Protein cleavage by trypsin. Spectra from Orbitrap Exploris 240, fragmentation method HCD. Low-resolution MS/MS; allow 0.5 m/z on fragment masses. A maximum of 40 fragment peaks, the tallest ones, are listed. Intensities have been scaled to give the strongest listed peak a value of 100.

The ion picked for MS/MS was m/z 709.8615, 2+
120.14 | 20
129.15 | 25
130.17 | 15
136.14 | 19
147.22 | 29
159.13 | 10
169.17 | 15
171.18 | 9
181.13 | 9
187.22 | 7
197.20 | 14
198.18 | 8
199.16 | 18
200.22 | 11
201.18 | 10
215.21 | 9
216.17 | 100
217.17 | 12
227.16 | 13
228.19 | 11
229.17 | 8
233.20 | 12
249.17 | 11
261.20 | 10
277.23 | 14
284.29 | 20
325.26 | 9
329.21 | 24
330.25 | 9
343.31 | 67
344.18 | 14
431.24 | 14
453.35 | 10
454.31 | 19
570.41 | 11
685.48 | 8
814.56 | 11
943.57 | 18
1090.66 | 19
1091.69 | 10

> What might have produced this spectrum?
* TNLFEEDVQPVK (prob. 99%)

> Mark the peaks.
120.14 [immonium F], 129.15 [y1-H2O], 147.22 [y1], 199.16 [b2-NH3], 216.17 [b2], 325.26 [y3-H2O], 329.21 [b3], 343.31 [y3], 453.35 [y4-H2O], 454.31 [y4-NH3], 570.41 [y5], 685.48 [y6], 814.56 [y7], 943.57 [y8], 1090.66 [y9], 1091.69 [y9 iso1]

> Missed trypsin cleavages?
None present.

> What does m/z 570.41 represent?
The peak at m/z 570.41 is y5: the last 5 residues (VQPVK), charge 1+.

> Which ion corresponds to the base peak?
Peak m/z 216.17 -> b2: the first 2 residues (TN), charge 1+.

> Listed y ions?
y1, y3, y5, y6, y7, y8 and y9.